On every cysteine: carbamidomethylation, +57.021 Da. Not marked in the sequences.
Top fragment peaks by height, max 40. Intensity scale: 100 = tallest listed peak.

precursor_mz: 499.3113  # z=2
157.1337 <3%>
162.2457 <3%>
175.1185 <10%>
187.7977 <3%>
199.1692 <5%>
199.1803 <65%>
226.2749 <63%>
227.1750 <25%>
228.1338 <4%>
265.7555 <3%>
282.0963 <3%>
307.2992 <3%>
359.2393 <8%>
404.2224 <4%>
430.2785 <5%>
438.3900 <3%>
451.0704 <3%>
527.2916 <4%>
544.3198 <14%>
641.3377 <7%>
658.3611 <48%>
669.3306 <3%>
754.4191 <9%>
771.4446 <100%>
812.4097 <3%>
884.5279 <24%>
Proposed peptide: ILLNNAALR
Confidence in the match: 99%
Molecular formula: C44H80N14O12 | Theoretical neutral mass: 996.6080 Da | Backbone bonds with an ion: 7 of 8 | From protein: Elongation factor 3 (CHLRE_04g222700v5, A8ISZ1) | Protein positions: 458-466 | Order not fixed by the main ion series: A7-L8
Peak identities:
  175.12 y1
  199.18 a2
  227.18 b2
  228.13 LN internal
  359.24 y3
  430.28 y4
  527.29 y5-NH3
  544.32 y5
  641.34 y6-NH3
  658.36 y6
  754.42 y7-NH3
  771.44 y7
  884.53 y8

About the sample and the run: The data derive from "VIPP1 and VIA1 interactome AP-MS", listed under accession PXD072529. Species listed for the study: Synechocystis sp. PCC 6803 and Chlamydomonas reinhardtii. Conditions of this sample: extract: co-immunoprecipitation eluate, in-gel trypsin digest. Digest: trypsin. Fragmentation mode: HCD.